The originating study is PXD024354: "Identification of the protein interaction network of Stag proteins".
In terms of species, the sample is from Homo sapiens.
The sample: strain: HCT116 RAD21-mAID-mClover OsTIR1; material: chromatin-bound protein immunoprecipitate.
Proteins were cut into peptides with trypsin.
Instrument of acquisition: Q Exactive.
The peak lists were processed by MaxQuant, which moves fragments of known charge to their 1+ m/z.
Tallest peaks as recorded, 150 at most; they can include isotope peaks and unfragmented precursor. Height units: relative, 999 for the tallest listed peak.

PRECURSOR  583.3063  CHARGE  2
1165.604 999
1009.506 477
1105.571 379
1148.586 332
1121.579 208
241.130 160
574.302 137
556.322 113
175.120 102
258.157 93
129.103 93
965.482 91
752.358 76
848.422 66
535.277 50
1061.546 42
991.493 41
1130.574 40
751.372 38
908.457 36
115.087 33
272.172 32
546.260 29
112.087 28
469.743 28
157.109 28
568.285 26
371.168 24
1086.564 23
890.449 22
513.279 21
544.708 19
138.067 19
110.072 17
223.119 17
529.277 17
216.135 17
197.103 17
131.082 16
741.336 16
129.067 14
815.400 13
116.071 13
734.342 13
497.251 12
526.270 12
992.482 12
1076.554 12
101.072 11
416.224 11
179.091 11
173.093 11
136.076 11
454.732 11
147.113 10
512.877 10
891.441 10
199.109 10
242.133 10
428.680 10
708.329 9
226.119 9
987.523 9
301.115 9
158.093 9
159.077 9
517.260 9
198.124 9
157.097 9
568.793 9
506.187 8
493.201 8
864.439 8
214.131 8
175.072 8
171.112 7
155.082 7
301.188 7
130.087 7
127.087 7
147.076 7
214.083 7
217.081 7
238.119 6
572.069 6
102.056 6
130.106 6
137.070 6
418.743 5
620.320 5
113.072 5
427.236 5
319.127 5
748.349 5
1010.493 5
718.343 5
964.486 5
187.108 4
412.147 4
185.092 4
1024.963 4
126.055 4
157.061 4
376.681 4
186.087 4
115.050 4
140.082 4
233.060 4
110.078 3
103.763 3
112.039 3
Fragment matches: 175.120 y1 +R, 908.457 y7, 454.732 y7^2, 1009.506 y8 +T, 258.157 b2 +RT, 734.342 b6, 890.449 b7 +R, 991.493 b8 +T, 157.109 y1-H2O, 158.093 y1-NH3, 529.277 y4-H2O, 891.441 y7-NH3, 992.482 y8-NH3, 241.130 b2-NH3, 574.302 precursor-H2O^2, 1165.604 precursor, 112.087 R-NH3 immonium, 242.133 b2-NH3+i
Ranked matches:
  RTDFVDRTR	probable, 95%
Modified residues: none | Molecular formula: C48H80N18O16 | Theoretical neutral mass: 1164.6000 Da | Error: -1.6 ppm | Intensity explained: 48% | Cleavages seen: 5 of 8 | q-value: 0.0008 | Taxon: Homo sapiens | Residues whose order the peaks leave open: D3-D6